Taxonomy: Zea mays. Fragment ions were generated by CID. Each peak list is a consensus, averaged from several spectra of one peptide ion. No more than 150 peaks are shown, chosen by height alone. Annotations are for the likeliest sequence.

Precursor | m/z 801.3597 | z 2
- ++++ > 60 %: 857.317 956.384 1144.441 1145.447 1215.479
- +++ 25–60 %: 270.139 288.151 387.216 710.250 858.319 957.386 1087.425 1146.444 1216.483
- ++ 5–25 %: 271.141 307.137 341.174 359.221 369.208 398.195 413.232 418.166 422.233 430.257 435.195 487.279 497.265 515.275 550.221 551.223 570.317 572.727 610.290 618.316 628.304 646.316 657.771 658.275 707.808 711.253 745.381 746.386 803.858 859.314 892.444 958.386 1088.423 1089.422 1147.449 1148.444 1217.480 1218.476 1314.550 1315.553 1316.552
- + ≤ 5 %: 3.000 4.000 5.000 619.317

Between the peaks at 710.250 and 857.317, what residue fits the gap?
Taking the difference yields 147.067, in agreement with phenylalanine (F), residue mass 147.068.

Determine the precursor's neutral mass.
Applying (m/z − 1.00728) × 2 yields 1600.705 Da.

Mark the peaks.
307.137 is y2 | 435.195 is y3 | 550.221 is y4 | 710.250 is y5 | 857.317 is y6 | 956.384 is y7 | 1087.425 is y8 | 1144.441 is y9 | 572.727 is y9²⁺ | 1215.479 is y10 | 1314.550 is y11 | 657.771 is y11²⁺ | 288.151 is b3 | 387.216 is b4 | 515.275 is b6 | 646.316 is b7 | 745.381 is b8 | 892.444 is b9 | 418.166 is y3-NH3 | 270.139 is b3-H2O | 369.208 is b4-H2O | 497.265 is b6-H2O | 628.304 is b7-H2O | 359.221 is a4 | 487.279 is a6 | 618.316 is a7 | 271.141 is b3-H2O M+1 | 551.223 is y4 M+1 | 619.317 is a7 M+1 | 658.275 is y11²⁺ M+1 | 711.253 is y5 M+1 | 746.386 is b8 M+1 | 858.319 is y6 M+1 | 859.314 is y6 M+2 | 957.386 is y7 M+1 | 958.386 is y7 M+2 | 1088.423 is y8 M+1 | 1089.422 is y8 M+2 | 1145.447 is y9 M+1 | 1146.444 is y9 M+2 | 1147.449 is y9 M+3 | 1216.483 is y10 M+1 | 1217.480 is y10 M+2 | 1218.476 is y10 M+3 | 1315.553 is y11 M+1 | 1316.552 is y11 M+2

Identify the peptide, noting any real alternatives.
1. STVVAGMVFC(cam)DQC(cam)K (confidence 0.99)

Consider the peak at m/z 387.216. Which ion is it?
At m/z 387.216 the ion is b4, which denotes the first 4 residues (STVV), charge 1+.

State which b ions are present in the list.
b3, b4, b6, b7, b8 and b9.